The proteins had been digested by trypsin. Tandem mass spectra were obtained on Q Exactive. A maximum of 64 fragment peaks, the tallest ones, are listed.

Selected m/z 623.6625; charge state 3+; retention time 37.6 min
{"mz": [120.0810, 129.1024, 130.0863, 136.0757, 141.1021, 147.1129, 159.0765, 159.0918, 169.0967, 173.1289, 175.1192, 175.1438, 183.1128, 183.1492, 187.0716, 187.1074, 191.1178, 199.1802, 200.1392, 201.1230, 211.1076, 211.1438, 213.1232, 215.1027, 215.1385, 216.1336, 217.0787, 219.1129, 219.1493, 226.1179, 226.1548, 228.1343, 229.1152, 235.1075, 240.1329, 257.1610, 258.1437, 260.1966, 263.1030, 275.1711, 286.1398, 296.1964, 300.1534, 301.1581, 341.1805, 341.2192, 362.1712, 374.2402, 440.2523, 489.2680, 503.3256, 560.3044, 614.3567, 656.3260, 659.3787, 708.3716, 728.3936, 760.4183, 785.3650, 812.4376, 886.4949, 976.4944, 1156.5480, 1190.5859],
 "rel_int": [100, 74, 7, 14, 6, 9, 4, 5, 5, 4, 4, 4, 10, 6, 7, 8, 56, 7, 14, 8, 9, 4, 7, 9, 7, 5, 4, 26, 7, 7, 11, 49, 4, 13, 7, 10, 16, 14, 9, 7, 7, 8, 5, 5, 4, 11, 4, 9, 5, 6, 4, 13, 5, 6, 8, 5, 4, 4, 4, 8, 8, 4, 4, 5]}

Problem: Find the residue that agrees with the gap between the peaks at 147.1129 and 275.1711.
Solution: The peaks are 128.0582 apart, matching glutamine (Q) with residue mass 128.0586.

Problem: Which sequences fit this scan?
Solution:
1. AFVDFSTSKNLVADVQK, 0.99

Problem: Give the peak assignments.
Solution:
* 120.0810 = immonium F
* 129.1024 = y(1)-H2O
* 130.0863 = y(1)-NH3
* 147.1129 = y(1)
* 191.1178 = a(2)
* 219.1129 = b(2)
* 257.1610 = y(2)-H2O
* 258.1437 = y(2)-NH3
* 275.1711 = y(2)
* 286.1398 = internal VAD
* 362.1712 = internal FVD
* 374.2402 = y(3)
* 489.2680 = y(4)
* 560.3044 = y(5)
* 659.3787 = y(6)
* 886.4949 = y(8)

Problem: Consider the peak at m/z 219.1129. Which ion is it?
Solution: The ion at m/z 219.1129 is b(2), corresponding to the first 2 residues (AF), charge 1+.

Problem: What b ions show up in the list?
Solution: b2.

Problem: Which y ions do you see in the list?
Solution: y1, y2, y3, y4, y5, y6 and y8.